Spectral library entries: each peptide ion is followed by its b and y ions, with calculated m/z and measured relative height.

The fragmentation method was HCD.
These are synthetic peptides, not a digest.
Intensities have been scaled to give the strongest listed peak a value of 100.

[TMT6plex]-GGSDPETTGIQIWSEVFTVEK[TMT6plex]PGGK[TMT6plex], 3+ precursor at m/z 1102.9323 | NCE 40
[546.2721, 100] <b4>, [587.3714, 64] <y4>, [1031.4843, 33] <b9>, [772.3675, 19] <b6>, [376.2757, 18] <y1>, [1144.5684, 17] <b10>, [944.6293, 15] <y5>, [1272.6270, 15] <b11>, [1073.6719, 9] <y6>, [1420.8564, 7] <y9>
[431.2452, 6] <b3>, [873.4152, 6] <b7>, [974.4628, 6] <b8>, [1172.7404, 6] <y7>, [1385.7109, 6] <b12>, [472.8183, 5] <y5(2+)>, [490.3187, 5] <y3>, [287.1917, 4] <b1>, [433.2972, 4] <y2>, [643.3249, 4] <b5>
[344.2131, 3] <b2>, [637.3976, 3] <y8(2+)>, [710.9318, 3] <y9(2+)>, [1519.9248, 3] <y10>, [1735.9995, 3] <y12>, [537.3396, 2] <y6(2+)>

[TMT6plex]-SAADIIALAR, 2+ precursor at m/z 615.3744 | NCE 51
[574.3034, 100] <b4>, [175.1190, 34] <y1>, [687.3875, 27] <b5>, [317.2022, 11] <b1>, [656.4454, 10] <y6>, [388.2393, 8] <b2>, [459.2765, 8] <b3>, [246.1561, 5] <y2>, [800.4716, 5] <b6>, [359.2401, 3] <y3>
[430.2773, 3] <y4>, [543.3613, 2] <y5>, [871.5087, 2] <b7>, [913.5466, 1] <y9>

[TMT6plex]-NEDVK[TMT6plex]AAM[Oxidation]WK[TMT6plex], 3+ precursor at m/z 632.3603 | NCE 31
[588.2827, 100] <b3>, [654.3991, 82] <y7(2+)>, [593.8452, 41] <b7(2+)>, [558.3267, 32] <b6(2+)>, [376.2757, 27] <y1>, [522.8081, 27] <b5(2+)>, [562.3550, 27] <y2>, [667.3629, 23] <b8(2+)>, [473.2557, 14] <b2>, [711.9126, 14] <y8(2+)>
[344.2131, 9] <b1>, [604.8649, 9] <y6(2+)>, [687.3511, 9] <b4>, [709.3904, 9] <y3>, [760.4026, 9] <b9(2+)>, [776.4339, 9] <y9(2+)>, [780.4276, 9] <y4>, [851.4647, 9] <y5>

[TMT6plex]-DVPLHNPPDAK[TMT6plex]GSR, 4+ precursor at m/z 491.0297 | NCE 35
[528.8036, 100] <y8(2+)>, [654.4024, 56] <b4>, [585.8251, 35] <y9(2+)>, [444.2656, 34] <b2>, [374.2374, 30] <y5(2+)>, [480.2772, 29] <y7(2+)>, [453.2558, 17] <b6(2+)>, [396.2343, 16] <b5(2+)>, [345.1971, 13] <b1>, [541.3184, 10] <b3>
[431.7508, 7] <y6(2+)>, [175.1190, 6] <y1>, [436.5721, 6] <y10(3+)>, [352.8715, 5] <y8(3+)>, [959.5472, 4] <y7>, [1056.6000, 3] <y8>, [791.4613, 2] <b5>

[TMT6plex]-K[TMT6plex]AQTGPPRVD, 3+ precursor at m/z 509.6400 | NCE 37
[472.8001, 100] <b5(2+)>, [393.7655, 31] <b3(2+)>, [640.3413, 18] <y6>, [294.2177, 17] <b1(2+)>, [521.3265, 17] <b6(2+)>, [741.3890, 16] <y7>, [444.2894, 15] <b4(2+)>, [569.8528, 15] <b7(2+)>, [329.7362, 13] <b2(2+)>, [134.0448, 12] <y1>
[583.3198, 11] <y5>, [940.4847, 8] <y9>, [233.1132, 7] <y2>, [587.4281, 5] <b1>, [869.4476, 5] <y8>, [486.2671, 4] <y4>

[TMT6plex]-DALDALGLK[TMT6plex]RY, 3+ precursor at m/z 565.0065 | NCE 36
[525.3371, 100] <y7(2+)>, [644.3453, 95] <b4>, [715.3824, 36] <b5>, [674.9111, 27] <y10(2+)>, [678.4186, 23] <b9(2+)>, [885.4879, 14] <b7>, [345.1971, 9] <b1>, [416.2343, 9] <b2>, [529.3184, 9] <b3>, [828.4664, 5] <b6>
[865.5457, 5] <y5>

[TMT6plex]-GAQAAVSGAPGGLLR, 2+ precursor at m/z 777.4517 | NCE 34
[942.5206, 100] <b9>, [175.1190, 84] <y1>, [628.3616, 83] <b5>, [486.2874, 70] <b3>, [557.3245, 67] <b4>, [727.4300, 65] <b6>, [827.4734, 65] <y9>, [997.5789, 57] <y11>, [1068.6160, 53] <y12>, [358.2288, 46] <b2>
[612.3828, 43] <y6>, [871.4835, 43] <b8>, [926.5418, 43] <y10>, [287.1917, 35] <b1>, [740.4413, 32] <y8>, [1196.6746, 28] <y13>, [1267.7117, 24] <y14>, [814.4620, 23] <b7>, [1379.7844, 19] <b14>, [1266.7003, 14] <b13>
[1153.6163, 11] <b12>, [683.4199, 10] <y7>, [288.2030, 9] <y2>, [1096.5948, 6] <b11>

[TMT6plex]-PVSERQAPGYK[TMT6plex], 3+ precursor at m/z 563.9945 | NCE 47
[693.4133, 100] <y4>, [376.2757, 72] <y1>, [596.3605, 61] <y3>, [426.2914, 58] <b2>, [513.3234, 41] <b3>, [399.7372, 38] <b5(2+)>, [642.3660, 35] <b4>, [539.3391, 33] <y2>, [764.4504, 19] <y5>, [798.4671, 16] <b5>
[524.8087, 13] <y7(2+)>, [347.2103, 12] <y4(2+)>, [463.7665, 8] <b6(2+)>, [632.8460, 8] <y9(2+)>, [499.2850, 5] <b7(2+)>, [1363.7532, 4] <y10>

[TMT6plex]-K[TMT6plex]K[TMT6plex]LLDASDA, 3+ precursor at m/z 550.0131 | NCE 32
[643.4442, 100] <b5(2+)>, [678.9627, 50] <b6(2+)>, [722.4788, 50] <b7(2+)>, [205.0819, 44] <y2>, [779.9922, 37] <b8(2+)>, [529.3887, 19] <b3(2+)>, [585.9307, 19] <b4(2+)>, [294.2177, 12] <b1(2+)>, [292.1139, 6] <y3>, [472.8466, 6] <b2(2+)>

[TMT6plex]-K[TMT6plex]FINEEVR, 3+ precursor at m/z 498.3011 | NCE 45
[175.1190, 100] <y1>, [274.1874, 41] <y2>, [481.3154, 41] <b4(2+)>, [367.7519, 29] <b2(2+)>, [545.8367, 27] <b5(2+)>, [294.2177, 23] <b1(2+)>, [424.2939, 20] <b3(2+)>, [403.2299, 18] <y3>, [906.4680, 16] <y7>, [646.3155, 14] <y5>
[759.3995, 9] <y6>, [587.4281, 7] <b1>, [610.3580, 7] <b6(2+)>, [532.2725, 5] <y4>, [734.4965, 3] <b2>

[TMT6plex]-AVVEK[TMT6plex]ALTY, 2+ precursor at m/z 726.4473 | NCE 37
[528.8445, 100] <b6(2+)>, [585.3865, 98] <b7(2+)>, [301.2073, 74] <b1>, [400.2757, 73] <b2>, [628.3867, 55] <b4>, [493.3260, 54] <b5(2+)>, [499.3441, 45] <b3>, [635.9104, 43] <b8(2+)>, [824.5079, 28] <y5>, [1052.6189, 28] <y7>
[953.5505, 25] <y6>, [1151.6874, 22] <y8>, [985.6447, 10] <b5>, [283.1288, 6] <y2>, [182.0812, 5] <y1>, [1056.6818, 4] <b6>

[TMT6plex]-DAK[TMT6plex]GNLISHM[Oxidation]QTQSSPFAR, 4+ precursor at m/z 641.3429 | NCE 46
[472.7819, 100] <b5(2+)>, [529.3240, 88] <b6(2+)>, [629.3820, 45] <b8(2+)>, [585.8660, 42] <b7(2+)>, [175.1190, 25] <y1>, [664.3413, 21] <y6>, [490.2773, 19] <y4>, [893.4476, 16] <y8>, [577.3093, 12] <y5>, [792.3999, 12] <y7>
[345.1971, 9] <b1>, [415.7604, 9] <b4(2+)>, [387.2497, 8] <b3(2+)>, [1021.5061, 7] <y9>, [246.1561, 4] <y2>, [393.2245, 4] <y3>, [697.9114, 4] <b9(2+)>, [944.5566, 4] <b5>, [245.6423, 2] <y4(2+)>, [465.6100, 2] <b9(3+)>
[895.4362, 2] <y16(2+)>, [1057.6406, 2] <b6>, [1170.7247, 2] <b7>

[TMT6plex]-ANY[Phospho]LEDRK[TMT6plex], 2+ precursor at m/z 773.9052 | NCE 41
[532.3768, 100] <y2>, [376.2757, 87] <y1>, [301.2073, 52] <b1>, [415.2502, 43] <b2>, [647.4038, 33] <y3>, [1015.4335, 30] <b6>, [658.2799, 29] <b3>, [900.4066, 20] <b5>, [771.3640, 13] <b4>, [889.5305, 8] <y5>
[586.2709, 7] <b7(2+)>, [776.4464, 5] <y4>, [566.7837, 3] <y6(2+)>